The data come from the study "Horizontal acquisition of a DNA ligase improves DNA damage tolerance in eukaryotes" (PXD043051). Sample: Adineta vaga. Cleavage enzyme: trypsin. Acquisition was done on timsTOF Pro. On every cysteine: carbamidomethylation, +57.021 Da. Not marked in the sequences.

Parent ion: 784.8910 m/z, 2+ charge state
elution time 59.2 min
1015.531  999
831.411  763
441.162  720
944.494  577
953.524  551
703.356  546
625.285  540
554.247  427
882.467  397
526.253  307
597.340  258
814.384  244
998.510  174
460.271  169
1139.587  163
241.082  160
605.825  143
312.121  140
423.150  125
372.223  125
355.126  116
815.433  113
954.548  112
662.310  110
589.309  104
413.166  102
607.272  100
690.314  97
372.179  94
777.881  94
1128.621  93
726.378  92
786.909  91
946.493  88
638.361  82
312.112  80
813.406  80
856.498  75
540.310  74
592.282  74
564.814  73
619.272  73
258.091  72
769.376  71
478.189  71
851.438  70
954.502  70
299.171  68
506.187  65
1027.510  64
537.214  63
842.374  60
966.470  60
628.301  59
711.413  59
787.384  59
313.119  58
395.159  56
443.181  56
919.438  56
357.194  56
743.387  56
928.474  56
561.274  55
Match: [Glu->pyro-Glu]-EAEEIALQNEVWR
Posterior probability: 75%
Also possible: none found
Explained peaks: 460.271 = y3; 589.309 = y4; 703.356 = y5; 831.411 = y6; 944.494 = y7; 1015.531 = y8; 1128.621 = y9; 564.814 = y9^2+; 312.121 = b3; 441.162 = b4; 554.247 = b5; 625.285 = b6; 813.406 = y6-18; 814.384 = y6-17; 998.510 = y8-17; 423.150 = b4-18; 607.272 = b6-18; 413.166 = a4; 526.253 = a5; 372.179 = int(EEI)